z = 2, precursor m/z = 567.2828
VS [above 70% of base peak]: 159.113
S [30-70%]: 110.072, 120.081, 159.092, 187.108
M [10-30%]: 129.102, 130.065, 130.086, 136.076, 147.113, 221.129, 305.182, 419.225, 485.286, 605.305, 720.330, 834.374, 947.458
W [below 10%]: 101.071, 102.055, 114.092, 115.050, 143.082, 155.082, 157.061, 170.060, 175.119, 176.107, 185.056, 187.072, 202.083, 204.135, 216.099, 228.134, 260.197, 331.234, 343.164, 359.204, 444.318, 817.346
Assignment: SVLNDWNTGK 99%
Calculated mass: 1132.5513 Da
Precursor mass error: -0.2 ppm
Intensity explained: 58%
Protein match: Guanine nucleotide-binding protein-like 3 homolog (Ns1, Q8MT06)
Peak identities: 129.102 (y1-H2O); 130.086 (y1-NH3); 147.113 (y1); 159.092 (Imm-W); 159.113 (a2); 187.108 (b2); 204.135 (y2); 216.099 (internal NT); 228.134 (internal LN); 305.182 (y3); 343.164 (internal LND); 419.225 (y4); 605.305 (y5); 720.330 (y6); 817.346 (y7-NH3); 834.374 (y7); 947.458 (y8)

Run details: The sample derives from Drosophila melanogaster. Proteolysis: trypsin. The instrument in this experiment was Q Exactive; ions were fragmented by HCD.